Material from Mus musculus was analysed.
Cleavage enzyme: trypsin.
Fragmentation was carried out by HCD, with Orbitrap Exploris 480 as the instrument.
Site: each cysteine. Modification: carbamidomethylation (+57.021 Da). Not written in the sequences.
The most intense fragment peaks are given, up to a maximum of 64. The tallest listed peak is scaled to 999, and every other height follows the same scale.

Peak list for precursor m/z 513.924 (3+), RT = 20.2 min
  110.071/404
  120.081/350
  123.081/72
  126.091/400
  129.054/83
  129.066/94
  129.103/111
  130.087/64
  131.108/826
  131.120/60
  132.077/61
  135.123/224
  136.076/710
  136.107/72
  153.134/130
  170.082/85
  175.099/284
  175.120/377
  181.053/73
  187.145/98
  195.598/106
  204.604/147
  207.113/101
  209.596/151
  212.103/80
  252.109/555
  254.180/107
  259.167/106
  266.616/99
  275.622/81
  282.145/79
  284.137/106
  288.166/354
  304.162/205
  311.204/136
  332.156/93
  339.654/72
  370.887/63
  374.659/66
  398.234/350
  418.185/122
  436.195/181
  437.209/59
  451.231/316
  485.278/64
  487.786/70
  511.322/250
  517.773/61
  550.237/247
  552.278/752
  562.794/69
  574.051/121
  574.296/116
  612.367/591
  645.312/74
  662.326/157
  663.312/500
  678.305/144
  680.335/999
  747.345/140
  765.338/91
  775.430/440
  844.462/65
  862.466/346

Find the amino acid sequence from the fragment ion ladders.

The 3+ precursor ion, m/z 513.924, has neutral mass 1538.750 Da.

y ions, from the C-terminus, starting at water plus a proton (19.018):
y1 153.134: +134.116 = K(+6.02)
y2 254.180: +101.046 = T
y3 311.204: +57.024 = G
y4 398.234: +87.030 = S
y5 511.322: +113.088 = L/I
y6 612.367: +101.045 = T
y7 775.430: +163.063 = Y
y8 862.466: +87.036 = S
Spacing between the final y ion and MH+: 677.29 = a stretch of undetermined residues

For the b series, read from the N-terminus and start from a proton (1.007):
b2 252.109: +251.102 = a gap, perhaps H + N
b4 436.195: +184.086 = a gap, perhaps P + S
b5 550.237: +114.042 = N
b6 678.305: +128.068 = Q
b7 765.338: +87.033 = S

So far the sequence reads <gap 251.102><gap 184.086>NQSYTLSGTK(+6.02), with masses in place of the unread parts. L is written for L/I.

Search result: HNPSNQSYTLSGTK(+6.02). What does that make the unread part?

Gap 251.102 -> HN (251.102)
Gap 184.086 -> PS (184.085)
Total: 1538.742 Da calculated, 1538.750 Da from the precursor.

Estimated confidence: 0.99
Fragment matches:
- immonium H, 110.071
- y1-H2O, 135.123
- immonium Y, 136.076
- y1-NH3, 136.107
- y1, 153.134
- b4-H2O 2+, 209.596
- b2, 252.109
- y2, 254.180
- b5-H2O 2+, 266.616
- b5 2+, 275.622
- y3, 311.204
- b6 2+, 339.654
- b7-NH3 2+, 374.659
- y4, 398.234
- b4-H2O, 418.185
- b4, 436.195
- y5, 511.322
- b5, 550.237
- y6, 612.367
- b6, 678.305
- b7, 765.338
- y7, 775.430
- y8-H2O, 844.462
- y8, 862.466